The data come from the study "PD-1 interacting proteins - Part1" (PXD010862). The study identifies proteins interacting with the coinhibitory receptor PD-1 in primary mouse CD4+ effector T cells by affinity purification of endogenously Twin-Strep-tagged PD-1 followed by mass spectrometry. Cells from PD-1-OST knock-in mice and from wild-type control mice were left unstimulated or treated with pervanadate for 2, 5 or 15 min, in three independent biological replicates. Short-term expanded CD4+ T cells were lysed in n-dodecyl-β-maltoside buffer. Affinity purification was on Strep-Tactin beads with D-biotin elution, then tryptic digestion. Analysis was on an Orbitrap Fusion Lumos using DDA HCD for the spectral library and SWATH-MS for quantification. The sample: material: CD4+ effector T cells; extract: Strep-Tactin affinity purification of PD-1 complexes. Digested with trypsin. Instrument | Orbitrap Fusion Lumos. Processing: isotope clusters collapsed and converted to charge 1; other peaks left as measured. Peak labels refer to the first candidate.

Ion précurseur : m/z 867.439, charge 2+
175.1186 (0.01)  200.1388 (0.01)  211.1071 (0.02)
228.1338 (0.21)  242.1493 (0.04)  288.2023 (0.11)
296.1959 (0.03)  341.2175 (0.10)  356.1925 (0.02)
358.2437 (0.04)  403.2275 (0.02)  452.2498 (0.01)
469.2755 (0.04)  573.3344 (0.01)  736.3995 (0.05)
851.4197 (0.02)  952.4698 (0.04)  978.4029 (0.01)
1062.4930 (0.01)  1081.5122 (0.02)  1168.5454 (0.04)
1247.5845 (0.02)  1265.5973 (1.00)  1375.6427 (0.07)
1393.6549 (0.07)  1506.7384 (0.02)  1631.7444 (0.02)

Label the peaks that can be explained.
| m/z | ion |
|---|---|
| 1265.5973 | y11 |
| 228.1338 | b2 |
| 288.2023 | y2 |
| 341.2175 | b3 |
| 1375.6427 | y12-H2O |
| 1393.6549 | y12 |
| 736.3995 | y6 |
| 1168.5454 | y10 |
| 952.4698 | y8 |
| 242.1493 | int(IQ) |
| 469.2755 | b4 |
| 1247.5845 | y11-H2O |
| 356.1925 | int(NIQ) |
| 1081.5122 | y9 |
| 851.4197 | y7 |
| 1506.7384 | y13 |
| 211.1071 | b2-NH3 |
| 403.2275 | y3 |
| 200.1388 | a2 |
| 573.3344 | y5 |
| 452.2498 | b4-NH3 |
| 175.1186 | y1 |

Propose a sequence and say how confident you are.
LNIQPSETDYAVDIR (very strong, 99%)

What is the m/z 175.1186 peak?
You are looking at y1 at m/z 175.1186, which corresponds to the last residue (R), charge 1+.